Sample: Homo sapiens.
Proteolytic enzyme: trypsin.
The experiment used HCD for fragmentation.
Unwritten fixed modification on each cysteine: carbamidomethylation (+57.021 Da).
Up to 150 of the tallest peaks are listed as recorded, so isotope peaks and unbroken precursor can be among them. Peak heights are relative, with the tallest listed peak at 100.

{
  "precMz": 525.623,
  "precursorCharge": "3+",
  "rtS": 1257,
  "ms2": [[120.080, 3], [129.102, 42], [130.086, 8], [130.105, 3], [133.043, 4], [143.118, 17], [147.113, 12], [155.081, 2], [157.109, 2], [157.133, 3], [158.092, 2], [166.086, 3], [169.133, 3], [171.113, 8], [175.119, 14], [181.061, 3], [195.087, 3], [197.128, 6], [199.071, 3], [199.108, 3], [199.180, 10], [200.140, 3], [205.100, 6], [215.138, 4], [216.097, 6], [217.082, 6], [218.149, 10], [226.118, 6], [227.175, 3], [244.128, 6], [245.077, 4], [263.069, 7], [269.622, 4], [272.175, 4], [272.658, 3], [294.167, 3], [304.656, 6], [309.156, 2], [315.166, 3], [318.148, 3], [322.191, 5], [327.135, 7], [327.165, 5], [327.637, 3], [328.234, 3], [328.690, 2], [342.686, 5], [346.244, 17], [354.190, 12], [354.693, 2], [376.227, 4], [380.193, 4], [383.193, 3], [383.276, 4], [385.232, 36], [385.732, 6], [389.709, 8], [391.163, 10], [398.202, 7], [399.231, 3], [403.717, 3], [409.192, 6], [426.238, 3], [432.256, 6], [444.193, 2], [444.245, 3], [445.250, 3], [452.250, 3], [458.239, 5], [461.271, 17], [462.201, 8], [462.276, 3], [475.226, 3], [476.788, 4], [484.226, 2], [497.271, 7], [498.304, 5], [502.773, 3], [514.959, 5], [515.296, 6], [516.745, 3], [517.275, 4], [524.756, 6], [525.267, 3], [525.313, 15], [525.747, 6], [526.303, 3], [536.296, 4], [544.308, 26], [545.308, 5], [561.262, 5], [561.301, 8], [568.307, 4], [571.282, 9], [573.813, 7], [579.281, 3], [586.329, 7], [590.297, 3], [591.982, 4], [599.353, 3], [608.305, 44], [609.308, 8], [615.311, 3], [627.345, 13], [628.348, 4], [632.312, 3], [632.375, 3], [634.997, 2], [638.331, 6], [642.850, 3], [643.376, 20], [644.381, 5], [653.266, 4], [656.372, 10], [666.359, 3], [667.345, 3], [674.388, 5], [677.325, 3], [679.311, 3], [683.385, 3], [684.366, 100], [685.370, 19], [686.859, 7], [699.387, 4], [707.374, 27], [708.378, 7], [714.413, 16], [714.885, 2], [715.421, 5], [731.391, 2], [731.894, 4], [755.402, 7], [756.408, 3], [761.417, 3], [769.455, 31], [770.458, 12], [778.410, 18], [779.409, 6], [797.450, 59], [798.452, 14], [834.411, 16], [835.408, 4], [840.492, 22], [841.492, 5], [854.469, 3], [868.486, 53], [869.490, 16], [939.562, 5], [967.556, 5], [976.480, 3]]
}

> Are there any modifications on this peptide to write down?
Yes. Modification entry: oxidation on M10.

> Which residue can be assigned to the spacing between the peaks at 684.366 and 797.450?
They sit 113.084 apart, and that matches leucine or isoleucine (L/I) (residue mass 113.084).

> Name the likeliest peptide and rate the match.
LIRDEGLAVM[Oxidation]DKAK, 99%

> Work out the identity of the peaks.
129.102 y1-H2O; 130.086 y1-NH3; 130.105 y1-H2O M+1; 143.118 int. GL-CO; 147.113 y1; 171.113 int. GL; 199.180 a2; 200.140 y2-H2O; 217.082 int. DE-CO; 218.149 y2; 227.175 b2; 244.128 int. DK; 245.077 int. DE; 263.069 int. M[Oxidation]D; 272.658 y5-CH4SO^2+; 304.656 y5^2+; 315.166 int. DKA; 318.148 int. AVM[Oxidation]; 322.191 y6-CH4SO^2+; 328.234 y3-H2O; 342.686 b6^2+; 346.244 y3; 354.190 y6^2+; 354.693 y6^2+ M+1; 383.276 b3; 389.709 y7^2+; 391.163 int. M[Oxidation]DK; 398.202 y11^3+; 399.231 b7^2+; 426.238 b8-NH3^2+; 444.245 y4-NH3; 461.271 y4; 462.201 int. M[Oxidation]DKA; 462.276 y4 M+1; 498.304 b4; 544.308 y5-CH4SO; 545.308 y5-CH4SO M+1; 590.297 y5-H2O; 599.353 a5; 608.305 y5; 609.308 y5 M+1; 615.311 b11^2+; 627.345 b5; 628.348 b5 M+1; 643.376 y6-CH4SO; 644.381 y6-CH4SO M+1; 656.372 a6; 666.359 b6-H2O; 667.345 b6-NH3; 684.366 b6; 685.370 b6 M+1; 699.387 y13-CH4SO^2+; 707.374 y6; 708.378 y6 M+1; 714.413 y7-CH4SO; 715.421 y7-CH4SO M+1; 731.391 y13^2+; 731.894 y13^2+ M+1; 769.455 a7; 770.458 a7 M+1; 778.410 y7; 779.409 y7 M+1; 797.450 b7; 798.452 b7 M+1; 840.492 a8; 841.492 a8 M+1; 868.486 b8; 869.490 b8 M+1; 939.562 a9; 967.556 b9